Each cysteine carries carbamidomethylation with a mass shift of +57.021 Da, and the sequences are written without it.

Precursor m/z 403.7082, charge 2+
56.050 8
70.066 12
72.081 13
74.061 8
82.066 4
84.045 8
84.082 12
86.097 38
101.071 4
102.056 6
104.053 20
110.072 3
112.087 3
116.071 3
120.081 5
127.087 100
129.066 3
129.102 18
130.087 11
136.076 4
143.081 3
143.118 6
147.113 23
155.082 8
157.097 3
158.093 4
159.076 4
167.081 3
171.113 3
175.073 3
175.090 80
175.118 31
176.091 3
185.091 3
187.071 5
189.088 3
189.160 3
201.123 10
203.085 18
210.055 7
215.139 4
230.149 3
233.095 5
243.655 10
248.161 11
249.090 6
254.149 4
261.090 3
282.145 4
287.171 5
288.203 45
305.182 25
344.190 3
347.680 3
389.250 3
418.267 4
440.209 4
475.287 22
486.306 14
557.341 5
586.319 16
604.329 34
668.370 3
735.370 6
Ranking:
* AMEGLGTK: 0.99
Error: +1.8 ppm | Explained intensity: 54% | Protein match: Annexin (nex-2, Q27512) | Location: 275-282 | Precursor neutral mass: 805.402 Da | Residues the ladder does not order: none
Identified fragments: 175.090 a2, 86.097 immonium L/I, 604.329 y6, 305.182 y3, 147.113 y1, 475.287 y5, 104.053 immonium M, 129.102 y1-H2O, 203.085 b2, 586.319 y6-H2O, 84.082 immonium K-NH3, 130.087 y1-NH3, 248.161 y2, 201.123 y4-NH3 2+, 74.061 immonium T, 84.045 immonium E-H2O, 102.056 immonium E, 143.118 int(GL-CO), 735.370 y7, 187.071 int(EG), 233.095 int(ME-CO), 287.171 y3-H2O, 159.076 int(GT), 418.267 y4, 261.090 int(ME), 230.149 y2-H2O, 171.113 int(GL)

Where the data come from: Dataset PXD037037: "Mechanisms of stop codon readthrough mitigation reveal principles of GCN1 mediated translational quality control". Species listed for the study: Caenorhabditis elegans and Homo sapiens. Proteolysis was carried out with trypsin. Run on Q Exactive HF, fragmented with HCD.